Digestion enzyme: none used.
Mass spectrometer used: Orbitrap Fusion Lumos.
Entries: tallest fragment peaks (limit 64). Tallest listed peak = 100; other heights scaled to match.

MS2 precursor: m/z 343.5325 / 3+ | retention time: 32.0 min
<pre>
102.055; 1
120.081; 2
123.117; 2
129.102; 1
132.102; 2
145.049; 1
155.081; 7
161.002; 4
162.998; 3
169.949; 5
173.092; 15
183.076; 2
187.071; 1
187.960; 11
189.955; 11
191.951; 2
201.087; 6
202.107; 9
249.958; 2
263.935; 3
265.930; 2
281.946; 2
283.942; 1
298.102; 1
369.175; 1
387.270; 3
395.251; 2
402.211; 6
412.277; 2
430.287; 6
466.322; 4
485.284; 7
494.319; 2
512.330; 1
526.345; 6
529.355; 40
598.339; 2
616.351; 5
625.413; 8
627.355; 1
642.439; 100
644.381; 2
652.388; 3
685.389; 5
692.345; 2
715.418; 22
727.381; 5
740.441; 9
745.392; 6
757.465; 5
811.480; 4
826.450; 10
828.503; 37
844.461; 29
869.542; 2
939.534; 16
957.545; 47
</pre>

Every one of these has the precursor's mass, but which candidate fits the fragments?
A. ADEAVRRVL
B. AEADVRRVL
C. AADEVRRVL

Pick B, AEADVRRVL. The number of matched b and y ions is 5 for A, 7 for B and 4 for C.

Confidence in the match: 99%
Ions assigned: immonium E at 102.055; y1 at 132.102; a2 at 173.092; b2-H2O at 183.076; int. AD at 187.071; b2 at 201.087; y3 at 387.270; int. VRR at 412.277; y4-NH3 at 526.345; y5-NH3 at 625.413; y5 at 642.439; y6-NH3 at 740.441; y6 at 757.465; y7-NH3 at 811.480; y7 at 828.503; y8-H2O at 939.534; y8 at 957.545